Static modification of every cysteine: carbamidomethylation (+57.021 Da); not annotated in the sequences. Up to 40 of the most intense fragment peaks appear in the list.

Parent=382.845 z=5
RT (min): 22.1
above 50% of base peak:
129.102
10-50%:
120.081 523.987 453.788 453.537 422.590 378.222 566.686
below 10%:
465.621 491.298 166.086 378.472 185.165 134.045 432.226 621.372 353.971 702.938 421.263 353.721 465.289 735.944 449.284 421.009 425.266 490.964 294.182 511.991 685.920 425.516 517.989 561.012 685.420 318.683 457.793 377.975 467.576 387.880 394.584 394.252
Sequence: VLKVTKGKGSKKSFKKF - 90%
Monoisotopic mass: 1909.1877 Da
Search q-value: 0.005
Protein: Small ribosomal subunit protein uS17 (LOC113499276, A0A7E5W4F0)
Protein's organism: Trichoplusia ni
Termini: one end was not made by the enzyme
Fragment assignments:
imm F	120.081
y1	166.086
a2	185.165
y2	294.182
y13 3+	490.964
y8-H2O 2+	491.298
y14 3+	523.987
y15 3+	566.686
y11 2+	621.372
y12 2+	685.420
y12 2+ iso1	685.920
y13 2+	735.944

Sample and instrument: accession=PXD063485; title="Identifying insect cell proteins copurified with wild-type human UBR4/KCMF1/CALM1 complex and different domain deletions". Sample origin: Trichoplusia ni. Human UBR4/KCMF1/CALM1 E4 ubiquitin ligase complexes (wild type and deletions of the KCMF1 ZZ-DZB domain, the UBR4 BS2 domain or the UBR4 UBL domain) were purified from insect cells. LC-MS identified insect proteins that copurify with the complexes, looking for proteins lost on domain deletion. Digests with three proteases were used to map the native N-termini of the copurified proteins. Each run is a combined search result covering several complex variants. Sample details: strain: High Five cells; material: purified recombinant human UBR4/KCMF1/CALM1 complex with copurified insect proteins; extract: HisTrap affinity and size-exclusion purification. Proteolysis was carried out with Asp-N. The measurements used Orbitrap Exploris 480 as the mass spectrometer and HCD for fragmentation.